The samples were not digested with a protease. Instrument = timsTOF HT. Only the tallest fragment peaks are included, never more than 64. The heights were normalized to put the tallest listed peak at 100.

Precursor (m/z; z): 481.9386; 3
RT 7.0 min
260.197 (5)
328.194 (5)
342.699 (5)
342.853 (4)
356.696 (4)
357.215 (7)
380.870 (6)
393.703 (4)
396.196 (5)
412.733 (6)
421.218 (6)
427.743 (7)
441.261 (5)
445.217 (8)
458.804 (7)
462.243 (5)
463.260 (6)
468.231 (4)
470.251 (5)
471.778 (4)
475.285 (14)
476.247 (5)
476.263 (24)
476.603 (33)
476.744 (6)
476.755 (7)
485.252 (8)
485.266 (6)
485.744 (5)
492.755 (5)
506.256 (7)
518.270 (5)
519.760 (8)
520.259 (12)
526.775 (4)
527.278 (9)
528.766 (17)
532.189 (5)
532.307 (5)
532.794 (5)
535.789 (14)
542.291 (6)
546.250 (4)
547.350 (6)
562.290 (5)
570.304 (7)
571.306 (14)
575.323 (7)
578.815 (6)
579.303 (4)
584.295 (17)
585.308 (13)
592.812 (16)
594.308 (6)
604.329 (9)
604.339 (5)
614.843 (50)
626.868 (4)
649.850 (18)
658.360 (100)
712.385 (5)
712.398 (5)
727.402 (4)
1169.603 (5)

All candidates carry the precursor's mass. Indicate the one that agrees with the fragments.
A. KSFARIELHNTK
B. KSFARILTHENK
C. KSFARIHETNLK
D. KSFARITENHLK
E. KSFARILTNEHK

The answer is C, KSFARIHETNLK.

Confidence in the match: high
Assigned peaks:
* 658.360 = y11++
* 614.843 = y10++
* 476.263 = parent-NH3+++
* 649.850 = y11-NH3++
* 584.295 = b10-NH3++
* 592.812 = b10++
* 475.285 = y4
* 535.789 = b9++
* 527.278 = b9-NH3++
* 604.329 = y5
* 357.215 = y3-NH3
* 427.743 = y7++
* 476.755 = b8-NH3++
* 485.266 = b8++
* 462.243 = int(SFAR)
* 260.197 = y2
* 532.794 = y9-NH3++
* 532.307 = y9-H2O++